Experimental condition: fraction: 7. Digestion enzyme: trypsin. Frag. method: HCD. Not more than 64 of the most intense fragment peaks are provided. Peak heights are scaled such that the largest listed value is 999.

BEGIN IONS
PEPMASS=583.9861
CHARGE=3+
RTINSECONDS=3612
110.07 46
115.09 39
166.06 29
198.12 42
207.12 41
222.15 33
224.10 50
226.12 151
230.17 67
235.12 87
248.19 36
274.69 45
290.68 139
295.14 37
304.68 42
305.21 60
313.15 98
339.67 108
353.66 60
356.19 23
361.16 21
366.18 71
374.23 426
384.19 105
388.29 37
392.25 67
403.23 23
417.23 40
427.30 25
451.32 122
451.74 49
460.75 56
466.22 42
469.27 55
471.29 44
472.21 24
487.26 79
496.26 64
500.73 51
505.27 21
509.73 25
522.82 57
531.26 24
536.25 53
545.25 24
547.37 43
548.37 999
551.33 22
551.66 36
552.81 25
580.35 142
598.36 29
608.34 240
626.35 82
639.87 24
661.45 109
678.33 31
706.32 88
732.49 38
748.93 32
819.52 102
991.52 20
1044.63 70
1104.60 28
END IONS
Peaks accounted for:
451.32: y_1+
548.37: y_2+
274.69: y_2++
661.45: y_3+
732.49: y_4+
819.52: y_5+
1044.63: y_7+
522.82: y_7++
639.87: y_9++
472.21: b_1+
706.32: b_3+
353.66: b_3++
466.22: b_5++
509.73: b_6++
545.25: b_7++
471.29: b_2-H3PO4+
608.34: b_3-H3PO4+
304.68: b_3-H3PO4++
417.23: b_5-H3PO4++
460.75: b_6-H3PO4++
500.73: b_6-H2O++
991.52: b_7-H3PO4+
496.26: b_7-H3PO4++
536.25: b_7-H2O++
1104.60: b_8-H3PO4+
552.81: b_8-H3PO4++
678.33: a_3+
551.33: precursor-H3PO4+++
198.12: internal-PQ-CO
207.12: internal-PH-CO
226.12: internal-PQ
235.12: internal-PH
295.14: internal-PQS-H2O
313.15: internal-PQS
384.19: internal-PQSA
110.07: immonium H
305.21: cleaved tag
551.66: precursor-H3PO4+++ iso1
First choice: (+304.21)-S(+79.97)PHPQSALPK(+304.21), 99%
Theoretical neutral mass: 1748.9472 Da
Bonds covered: 7 of 9
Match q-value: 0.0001